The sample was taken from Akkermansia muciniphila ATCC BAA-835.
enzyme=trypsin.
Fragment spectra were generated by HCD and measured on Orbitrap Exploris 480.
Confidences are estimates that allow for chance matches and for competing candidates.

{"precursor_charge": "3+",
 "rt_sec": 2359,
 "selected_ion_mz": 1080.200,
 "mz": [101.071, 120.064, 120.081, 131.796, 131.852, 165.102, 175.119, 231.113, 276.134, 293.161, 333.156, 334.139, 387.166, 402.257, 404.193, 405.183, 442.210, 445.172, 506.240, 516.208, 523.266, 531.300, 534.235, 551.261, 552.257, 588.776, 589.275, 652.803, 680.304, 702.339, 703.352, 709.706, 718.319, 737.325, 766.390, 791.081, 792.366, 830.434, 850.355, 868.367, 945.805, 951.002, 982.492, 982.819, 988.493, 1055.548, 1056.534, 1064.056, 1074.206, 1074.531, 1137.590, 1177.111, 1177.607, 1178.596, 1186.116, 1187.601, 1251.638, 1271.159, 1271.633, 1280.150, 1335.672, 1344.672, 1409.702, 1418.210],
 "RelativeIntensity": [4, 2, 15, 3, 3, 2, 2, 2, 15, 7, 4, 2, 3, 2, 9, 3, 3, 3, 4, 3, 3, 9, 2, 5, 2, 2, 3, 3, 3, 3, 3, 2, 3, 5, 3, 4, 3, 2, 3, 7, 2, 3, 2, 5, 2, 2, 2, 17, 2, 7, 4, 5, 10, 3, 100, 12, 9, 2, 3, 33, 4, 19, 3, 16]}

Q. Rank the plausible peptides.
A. AGFQFEGMPFPEQLKKVQAAMAEGDERAR
Probability: 0.99

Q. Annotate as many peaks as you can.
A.
mz,ion
101.071,a2
120.081,immonium F
175.119,y1
276.134,b3
333.156,internal GFQ
334.139,internal FEG
387.166,b4-NH3
402.257,y3
404.193,b4
523.266,a5
531.300,y4
534.235,b5-NH3
551.261,b5
588.776,y11²⁺
652.803,y12²⁺
680.304,b6
702.339,y13²⁺
703.352,y6
737.325,b7
766.390,y14²⁺
830.434,y15²⁺
850.355,b8-H2O
868.367,b8
951.002,y17²⁺
988.493,y26³⁺
1055.548,y19-NH3²⁺
1064.056,y19²⁺
1074.531,p-NH3³⁺
1137.590,y20²⁺
1177.111,y21-H2O²⁺
1177.607,y21-NH3²⁺
1186.116,y21²⁺
1251.638,y22²⁺
1271.633,y23-NH3²⁺
1280.150,y23²⁺
1335.672,y24-H2O²⁺
1344.672,y24²⁺
1409.702,y25-NH3²⁺
1418.210,y25²⁺